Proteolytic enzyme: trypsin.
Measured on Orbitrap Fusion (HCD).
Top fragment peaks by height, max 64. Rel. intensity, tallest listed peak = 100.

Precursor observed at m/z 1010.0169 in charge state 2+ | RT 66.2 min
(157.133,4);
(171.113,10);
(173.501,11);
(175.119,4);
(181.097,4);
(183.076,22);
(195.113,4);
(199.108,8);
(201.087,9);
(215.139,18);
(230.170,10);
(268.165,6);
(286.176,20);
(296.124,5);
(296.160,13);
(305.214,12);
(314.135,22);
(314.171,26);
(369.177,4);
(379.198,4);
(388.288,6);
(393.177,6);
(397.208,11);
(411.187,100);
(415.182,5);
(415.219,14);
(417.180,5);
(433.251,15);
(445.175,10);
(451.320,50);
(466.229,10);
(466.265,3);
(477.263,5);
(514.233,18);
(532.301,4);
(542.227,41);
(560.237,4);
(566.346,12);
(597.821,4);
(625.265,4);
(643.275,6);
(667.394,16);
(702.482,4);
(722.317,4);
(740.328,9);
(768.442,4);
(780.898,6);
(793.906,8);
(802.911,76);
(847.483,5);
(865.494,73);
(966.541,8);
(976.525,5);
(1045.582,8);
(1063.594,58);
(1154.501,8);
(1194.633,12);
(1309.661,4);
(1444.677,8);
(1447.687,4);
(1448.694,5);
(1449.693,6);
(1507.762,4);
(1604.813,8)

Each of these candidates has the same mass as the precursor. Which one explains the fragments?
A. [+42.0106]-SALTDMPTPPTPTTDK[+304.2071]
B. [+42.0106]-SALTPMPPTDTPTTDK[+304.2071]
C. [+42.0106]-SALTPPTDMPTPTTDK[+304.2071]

C

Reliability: high, 99%
Matched peaks: y1 (451.32); y2 (566.35); y3 (667.39); y4 (768.44); y5 (865.49); y6 (966.54); y7 (1063.59); y8 (1194.63); y8++ (597.82); y9 (1309.66); y11 (1507.76); y12 (1604.81); y12++ (802.91); b2 (201.09); b3 (314.17); b4 (415.22); y5-H2O (847.48); y7-H2O (1045.58); y12-H2O++ (793.91); b2-H2O (183.08); b3-H2O (296.16); b4-H2O (397.21); a3 (286.18); internal TP-CO (171.11); internal TP-H2O (181.10); internal PP (195.11); internal TP (199.11); internal LT (215.14); internal PTD-H2O (296.12); internal PTD (314.14); internal PPTD (411.19); internal PTTD (415.18); internal PTDM (445.18); internal PPTDM (542.23); internal PTDMPT (643.28); intact tag (305.21)